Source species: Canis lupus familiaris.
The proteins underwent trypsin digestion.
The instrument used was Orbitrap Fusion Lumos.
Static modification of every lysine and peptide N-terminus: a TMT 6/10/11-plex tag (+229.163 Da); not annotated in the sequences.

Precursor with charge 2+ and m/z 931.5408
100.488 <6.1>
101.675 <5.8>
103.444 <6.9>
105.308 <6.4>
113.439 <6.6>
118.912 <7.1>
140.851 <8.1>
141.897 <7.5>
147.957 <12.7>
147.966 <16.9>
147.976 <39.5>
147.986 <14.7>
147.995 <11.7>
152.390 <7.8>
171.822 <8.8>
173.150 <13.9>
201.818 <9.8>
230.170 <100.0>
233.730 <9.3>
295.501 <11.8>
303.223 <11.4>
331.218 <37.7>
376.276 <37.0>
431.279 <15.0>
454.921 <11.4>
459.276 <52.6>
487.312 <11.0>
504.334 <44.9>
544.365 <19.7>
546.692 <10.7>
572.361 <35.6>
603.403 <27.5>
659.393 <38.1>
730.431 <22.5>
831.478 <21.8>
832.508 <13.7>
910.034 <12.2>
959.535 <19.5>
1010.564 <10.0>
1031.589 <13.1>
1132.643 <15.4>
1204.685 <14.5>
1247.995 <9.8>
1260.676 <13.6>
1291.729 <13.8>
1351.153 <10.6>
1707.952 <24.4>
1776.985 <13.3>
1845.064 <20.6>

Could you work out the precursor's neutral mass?
Subtract 1.00728 from the m/z and multiply the result by 2: 1861.067 Da.

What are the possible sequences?
TQISATQATQVQK
Conf.: almost certain

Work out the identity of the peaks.
230.170 is intact tag; 303.223 is a1+; 331.218 is b1+; 376.276 is y1+; 431.279 is a2+; 459.276 is b2+; 487.312 is y2-NH3+; 504.334 is y2+; 544.365 is a3+; 572.361 is b3+; 603.403 is y3+; 659.393 is b4+; 730.431 is b5+; 831.478 is b6+; 832.508 is y5+; 959.535 is b7+; 1132.643 is y8+

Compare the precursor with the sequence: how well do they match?
The computed m/z is 931.5410; the error is therefore -0.2 ppm.